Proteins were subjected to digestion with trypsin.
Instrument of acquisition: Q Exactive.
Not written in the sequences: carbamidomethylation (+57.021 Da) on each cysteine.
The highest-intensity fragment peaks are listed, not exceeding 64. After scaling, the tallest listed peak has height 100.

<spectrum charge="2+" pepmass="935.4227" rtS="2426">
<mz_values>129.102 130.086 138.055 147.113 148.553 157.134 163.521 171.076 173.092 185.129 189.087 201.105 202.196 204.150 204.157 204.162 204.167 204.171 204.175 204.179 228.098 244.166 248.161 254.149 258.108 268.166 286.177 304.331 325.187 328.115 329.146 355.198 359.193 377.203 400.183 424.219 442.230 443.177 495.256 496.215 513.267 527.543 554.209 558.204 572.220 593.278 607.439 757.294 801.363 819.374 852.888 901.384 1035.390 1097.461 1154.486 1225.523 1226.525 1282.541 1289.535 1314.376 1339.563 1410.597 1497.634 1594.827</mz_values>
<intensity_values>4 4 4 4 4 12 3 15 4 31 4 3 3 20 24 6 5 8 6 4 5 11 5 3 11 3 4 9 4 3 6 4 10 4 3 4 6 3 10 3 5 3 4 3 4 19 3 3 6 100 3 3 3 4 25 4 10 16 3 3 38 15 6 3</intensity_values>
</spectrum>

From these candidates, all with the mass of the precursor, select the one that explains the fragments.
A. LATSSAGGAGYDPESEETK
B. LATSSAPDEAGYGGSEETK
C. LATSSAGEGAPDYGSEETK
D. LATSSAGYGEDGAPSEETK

Answer: A

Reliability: 0.99
Peak identities: 129.102 -> y1-H2O, 130.086 -> y1-NH3, 147.113 -> y1, 157.134 -> a2, 171.076 -> internal-TS-H2O, 173.092 -> internal-AT, 185.129 -> b2, 189.087 -> internal-TS, 248.161 -> y2, 268.166 -> b3-H2O, 286.177 -> b3, 355.198 -> b4-H2O, 359.193 -> y3-H2O, 377.203 -> y3, 442.230 -> b5-H2O, 443.177 -> internal-PESE, 513.267 -> b6-H2O, 572.220 -> internal-PESEE, 593.278 -> y5, 801.363 -> y7-H2O, 819.374 -> y7, 1097.461 -> y9, 1154.486 -> y10, 1225.523 -> y11, 1282.541 -> y12, 1339.563 -> y13, 1410.597 -> y14, 1497.634 -> y15